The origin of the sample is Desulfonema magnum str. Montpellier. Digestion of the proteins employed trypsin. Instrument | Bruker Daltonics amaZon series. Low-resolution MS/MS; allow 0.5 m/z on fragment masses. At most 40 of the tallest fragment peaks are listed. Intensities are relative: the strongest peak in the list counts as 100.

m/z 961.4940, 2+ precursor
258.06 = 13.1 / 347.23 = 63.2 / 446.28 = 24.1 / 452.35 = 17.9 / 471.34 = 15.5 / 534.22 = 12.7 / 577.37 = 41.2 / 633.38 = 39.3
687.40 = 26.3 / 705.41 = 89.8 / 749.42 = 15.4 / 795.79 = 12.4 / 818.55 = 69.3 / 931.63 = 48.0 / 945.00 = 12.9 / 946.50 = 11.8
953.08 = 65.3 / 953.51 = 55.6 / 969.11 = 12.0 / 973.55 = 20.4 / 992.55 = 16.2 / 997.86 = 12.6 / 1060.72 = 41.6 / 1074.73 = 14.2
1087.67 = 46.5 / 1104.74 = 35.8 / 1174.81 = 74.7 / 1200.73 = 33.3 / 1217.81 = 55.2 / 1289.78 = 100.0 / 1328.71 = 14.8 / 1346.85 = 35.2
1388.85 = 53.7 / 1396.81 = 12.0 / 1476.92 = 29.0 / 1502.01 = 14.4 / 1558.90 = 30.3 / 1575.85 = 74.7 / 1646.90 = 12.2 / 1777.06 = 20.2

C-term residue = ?
K (lysine).

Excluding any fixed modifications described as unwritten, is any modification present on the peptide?
No, there is none to report.

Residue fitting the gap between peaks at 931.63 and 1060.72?
Spacing 129.09 -> glutamate (E), residue mass 129.04.

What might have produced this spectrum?
LGYSLVDNEIIQMVAEK (0.99)

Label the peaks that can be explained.
| m/z | ion |
|---|---|
| 347.23 | y3 |
| 446.28 | y4 |
| 534.22 | b5 |
| 577.37 | y5 |
| 633.38 | b6 |
| 687.40 | y6-18 |
| 705.41 | y6 |
| 818.55 | y7 |
| 931.63 | y8 |
| 973.55 | b9-18 |
| 1060.72 | y9 |
| 1087.67 | b10-17 |
| 1104.74 | b10 |
| 1174.81 | y10 |
| 1200.73 | b11-17 |
| 1217.81 | b11 |
| 1289.78 | y11 |
| 1328.71 | b12-17 |
| 1388.85 | y12 |
| 1476.92 | b13 |
| 1502.01 | y13 |
| 1558.90 | b14-17 |
| 1575.85 | b14 |
| 1646.90 | b15 |

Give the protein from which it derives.
Cytidylate kinase-like family protein (dnm_095300, A0A975BYP2), residues 25 to 41.

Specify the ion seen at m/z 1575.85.
The ion at m/z 1575.85 is b14, corresponding to the first 14 residues (LGYSLVDNEIIQMV), charge 1+.